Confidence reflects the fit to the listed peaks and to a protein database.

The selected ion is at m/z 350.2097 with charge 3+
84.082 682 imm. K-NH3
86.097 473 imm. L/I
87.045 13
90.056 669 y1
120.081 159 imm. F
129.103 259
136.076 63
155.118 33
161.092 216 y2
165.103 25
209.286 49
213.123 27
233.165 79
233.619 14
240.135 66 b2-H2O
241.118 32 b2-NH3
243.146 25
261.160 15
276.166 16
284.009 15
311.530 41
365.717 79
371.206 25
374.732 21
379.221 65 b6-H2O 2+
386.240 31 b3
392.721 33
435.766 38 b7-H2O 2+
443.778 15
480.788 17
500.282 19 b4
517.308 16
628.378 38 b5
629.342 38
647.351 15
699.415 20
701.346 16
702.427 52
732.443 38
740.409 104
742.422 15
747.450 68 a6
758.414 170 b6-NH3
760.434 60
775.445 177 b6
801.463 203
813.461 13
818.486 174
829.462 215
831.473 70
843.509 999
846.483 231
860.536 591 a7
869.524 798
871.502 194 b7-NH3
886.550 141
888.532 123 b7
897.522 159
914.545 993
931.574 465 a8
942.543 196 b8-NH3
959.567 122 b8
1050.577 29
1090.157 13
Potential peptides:
1) KEKNKFIAA (prob. 99%)
Formula: C48H81N13O13 | Theoretical neutral mass: 1047.6077 Da | Mass error: -0.4 ppm | Matched intensity: 47% | Bonds covered: 6 of 8 | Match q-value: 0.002 | Precursor neutral mass: 1047.607 Da

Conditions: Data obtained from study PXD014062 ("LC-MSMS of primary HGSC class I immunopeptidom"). Derived from Homo sapiens. Recorded for this sample: material: ovarian tumor tissue; clinical group: high-grade serous ovarian carcinoma; extract: MHC class I immunoprecipitated peptides (W6/32). Prep note: protease digestion skipped. What were the spectra measured on? Q Exactive HF.